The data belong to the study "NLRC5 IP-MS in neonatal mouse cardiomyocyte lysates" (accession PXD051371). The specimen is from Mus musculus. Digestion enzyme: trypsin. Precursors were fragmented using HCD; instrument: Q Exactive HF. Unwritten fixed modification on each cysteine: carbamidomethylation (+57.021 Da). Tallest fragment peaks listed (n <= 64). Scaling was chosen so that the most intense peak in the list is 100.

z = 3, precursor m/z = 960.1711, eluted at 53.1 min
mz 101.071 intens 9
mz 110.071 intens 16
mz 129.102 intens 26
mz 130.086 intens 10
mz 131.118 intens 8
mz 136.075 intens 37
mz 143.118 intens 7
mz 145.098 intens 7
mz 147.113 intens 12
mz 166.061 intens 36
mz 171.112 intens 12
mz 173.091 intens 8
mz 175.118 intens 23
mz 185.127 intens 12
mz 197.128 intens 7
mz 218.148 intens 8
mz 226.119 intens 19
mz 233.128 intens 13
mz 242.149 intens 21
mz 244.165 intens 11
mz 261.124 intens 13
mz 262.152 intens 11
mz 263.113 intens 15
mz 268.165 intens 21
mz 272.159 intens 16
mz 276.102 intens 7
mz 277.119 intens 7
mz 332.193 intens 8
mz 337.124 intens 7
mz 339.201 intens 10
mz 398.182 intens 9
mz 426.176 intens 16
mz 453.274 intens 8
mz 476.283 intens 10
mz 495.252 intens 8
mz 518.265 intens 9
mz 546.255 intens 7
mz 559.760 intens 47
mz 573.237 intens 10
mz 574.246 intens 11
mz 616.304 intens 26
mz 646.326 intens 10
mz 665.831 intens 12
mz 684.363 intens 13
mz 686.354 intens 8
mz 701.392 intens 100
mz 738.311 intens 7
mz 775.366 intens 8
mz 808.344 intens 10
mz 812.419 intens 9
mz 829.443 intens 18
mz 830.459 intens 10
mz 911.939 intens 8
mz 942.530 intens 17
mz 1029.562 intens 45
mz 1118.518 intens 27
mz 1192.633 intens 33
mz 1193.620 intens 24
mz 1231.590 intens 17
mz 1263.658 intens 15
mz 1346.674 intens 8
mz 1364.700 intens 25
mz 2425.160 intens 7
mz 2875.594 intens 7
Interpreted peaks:
m/z 101.071: Q immonium
m/z 136.075: Y immonium
m/z 143.118: internal GL-CO
m/z 145.098: internal TA-CO
m/z 171.112: internal GL
m/z 173.091: internal TA
m/z 175.118: y1+
m/z 185.127: internal AL
m/z 226.119: internal QP
m/z 242.149: internal LQ
m/z 244.165: a3+
m/z 262.152: y2+
m/z 272.159: b3+
m/z 276.102: internal M[Oxidation]Q
m/z 339.201: internal LQP
m/z 476.283: y4+
m/z 518.265: b5+
m/z 646.326: b6+
m/z 684.363: y6-NH3+
m/z 701.392: y6+
m/z 775.366: b7+
m/z 812.419: y7-NH3+
m/z 829.443: y7+
m/z 942.530: y8+
m/z 1029.562: y9+
m/z 1118.518: b11+
m/z 1192.633: y10+
m/z 1231.590: b12+
m/z 1263.658: y11+
m/z 1364.700: y12+
Best hit: TGLVM[Oxidation]QETGQGLVALTAYSLQPQLTSR, near certain, 99%
Modifications: oxidation on M5; Formula: C124H208N34O42S; Precursor error: +0.3 ppm; Matched intensity: 56%; Precursor neutral mass: 2877.491 Da; Residues whose order the peaks leave open: T1-L3, V4-M5, T8-G11, V13-L15, P22-Q23, L24-T25